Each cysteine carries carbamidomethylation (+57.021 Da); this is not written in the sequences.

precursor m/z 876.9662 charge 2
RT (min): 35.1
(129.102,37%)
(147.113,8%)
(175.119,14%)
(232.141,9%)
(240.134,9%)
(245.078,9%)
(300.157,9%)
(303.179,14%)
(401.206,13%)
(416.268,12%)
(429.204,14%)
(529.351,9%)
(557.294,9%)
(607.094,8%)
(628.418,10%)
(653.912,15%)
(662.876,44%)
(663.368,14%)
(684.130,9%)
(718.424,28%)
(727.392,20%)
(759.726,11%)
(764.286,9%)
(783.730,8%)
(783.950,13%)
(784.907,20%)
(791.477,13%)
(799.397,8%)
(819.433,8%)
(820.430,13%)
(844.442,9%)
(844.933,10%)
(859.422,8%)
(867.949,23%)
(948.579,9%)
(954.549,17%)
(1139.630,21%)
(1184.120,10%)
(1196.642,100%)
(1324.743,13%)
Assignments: 175.119 y1 +R, 232.141 y2 +G, 303.179 y3 +A, 416.268 y4 +L, 529.351 y5 +I, 628.418 y6 +V, 791.477 y7 +Y, 954.549 y8 +Y, 1139.630 y10 +GQ, 1196.642 y11 +G, 1324.743 y12 +K, 662.876 y12++, 727.392 y13++ +E, 784.907 y14++ +D, 820.430 y15++ +A, 300.157 b3 +LAD, 429.204 b4 +E, 557.294 b5 +K, 799.397 b8 +GGQ, 401.206 a4, 245.078 DE internal
Ranked matches: {"LADEKGGQYYVILAGR": "65%", "LADEKGGQYYVIIAGR": "30%"}
These differ only by I and L, which have the same mass.

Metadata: Enzyme: trypsin. Fragmentation by HCD; spectra measured on LTQ Orbitrap Elite.